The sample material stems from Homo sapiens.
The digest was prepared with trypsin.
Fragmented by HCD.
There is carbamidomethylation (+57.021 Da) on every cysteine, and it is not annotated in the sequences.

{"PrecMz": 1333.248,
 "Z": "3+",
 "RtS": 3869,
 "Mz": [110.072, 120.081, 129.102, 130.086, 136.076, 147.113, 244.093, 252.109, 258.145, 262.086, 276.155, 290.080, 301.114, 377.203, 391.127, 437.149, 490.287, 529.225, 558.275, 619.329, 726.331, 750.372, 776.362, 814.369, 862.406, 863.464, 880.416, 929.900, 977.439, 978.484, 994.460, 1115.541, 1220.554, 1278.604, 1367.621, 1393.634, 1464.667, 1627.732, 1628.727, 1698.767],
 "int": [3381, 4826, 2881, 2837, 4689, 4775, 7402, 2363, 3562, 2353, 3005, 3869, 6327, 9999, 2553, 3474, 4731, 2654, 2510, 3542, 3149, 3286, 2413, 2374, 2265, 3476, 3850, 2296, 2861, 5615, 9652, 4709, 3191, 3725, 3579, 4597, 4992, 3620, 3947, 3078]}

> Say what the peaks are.
147.113 [y1 +K]; 276.155 [y2 +E]; 377.203 [y3 +T]; 490.287 [y4 +I]; 619.329 [y5 +E]; 750.372 [y6 +M]; 978.484 [y8 +DL]; 1115.541 [y9 +H]; 558.275 [y9²⁺]; 1278.604 [y10 +Y]; 1393.634 [y11 +D]; 1464.667 [y12 +A]; 1627.732 [y13 +Y]; 814.369 [y13²⁺]; 1698.767 [y14 +A]; 244.093 [b2 +NE]; 301.114 [b3 +G]; 529.225 [b5 +ID]; 880.416 [b8 +LTH]; 994.460 [b9 +N]; 1220.554 [b11 +PE]; 1367.621 [b12 +F]; 929.900 [b16²⁺]; 129.102 [y1-H2O]; 130.086 [y1-NH3]; 258.145 [y2-H2O]; 726.331 [b7-NH3]; 862.406 [b8-H2O]; 977.439 [b9-NH3]; 776.362 [b14-H2O²⁺]; 252.109 [int. HN]; 262.086 [int. TC]; 290.080 [int. CE]; 391.127 [int. TCE]; 437.149 [int. CEF]; 110.072 [Imm-H]; 120.081 [Imm-F]; 136.076 [Imm-Y]; 1628.727 [y13+i]

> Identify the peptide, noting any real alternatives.
1. NEGIDLTHNPEFTTCEFYMAYADYHDLMEITEK	99%

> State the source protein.
Lysine--tRNA ligase (KARS1, Q15046), residues 324 to 356.

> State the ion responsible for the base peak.
m/z 377.203 is due to y3, that is, the last 3 residues (TEK), charge 1+.

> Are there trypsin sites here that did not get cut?
No.